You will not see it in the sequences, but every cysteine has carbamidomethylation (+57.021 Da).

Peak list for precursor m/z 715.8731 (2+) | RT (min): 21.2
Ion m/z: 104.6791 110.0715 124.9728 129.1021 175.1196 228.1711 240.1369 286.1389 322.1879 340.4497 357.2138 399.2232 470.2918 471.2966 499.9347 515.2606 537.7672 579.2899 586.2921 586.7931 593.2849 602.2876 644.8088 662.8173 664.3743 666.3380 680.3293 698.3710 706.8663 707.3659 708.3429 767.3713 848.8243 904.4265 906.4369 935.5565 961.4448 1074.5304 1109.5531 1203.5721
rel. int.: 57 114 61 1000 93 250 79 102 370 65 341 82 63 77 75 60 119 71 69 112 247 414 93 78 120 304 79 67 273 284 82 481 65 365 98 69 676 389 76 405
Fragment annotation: [(110.0715, "imm. H"), (175.1196, "y1+"), (228.1711, "b2+"), (322.1879, "y2+"), (357.2138, "b3+"), (470.2918, "b4+"), (537.7672, "y9++"), (579.2899, "y4+"), (593.2849, "y10-H2O++"), (602.2876, "y10++"), (664.3743, "b6+"), (666.3380, "y11++"), (680.3293, "y5+"), (706.8663, "prec-H2O++"), (707.3659, "prec-NH3++"), (767.3713, "y6+"), (904.4265, "y7+"), (961.4448, "y8+"), (1074.5304, "y9+"), (1109.5531, "b10+"), (1203.5721, "y10+")]
Potential peptides:
* VKELGHSTQQ[Deamidated]FR, likely, 75%
* VKELGHSTQ[Deamidated]QFR, long shot, 25%
The site of the modification is ambiguous.
Protein match: Breast cancer anti-estrogen resistance protein 1 (BCAR1, P56945)
Location: 850-861

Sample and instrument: Biological source: Homo sapiens. The study maps the p130Cas interactome in human umbilical vein endothelial cells and how it changes over time after VEGF stimulation. Cells overexpressing wild-type p130Cas or a non-phosphorylatable 15F mutant were stimulated with VEGF for 0, 10, 30 or 60 min, and p130Cas immunoprecipitates were analysed by label-free LC-MS/MS. Isotype-matched IgG control immunoprecipitates served as background controls, with three biological replicates each in technical duplicate. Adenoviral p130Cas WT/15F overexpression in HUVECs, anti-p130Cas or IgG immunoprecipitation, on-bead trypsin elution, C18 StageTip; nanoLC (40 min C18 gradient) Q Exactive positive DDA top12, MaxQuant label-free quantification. Experimental condition: strain: HUVEC; material: endothelial cell lysate immunoprecipitate; genotype: wild-type p130Cas overexpression; treatment: VEGF; time: 10 min; extract: p130Cas IP; method: nanoLC-MS/MS Q Exactive, label-free DDA. Peptides were produced with trypsin as the protease. These are HCD spectra.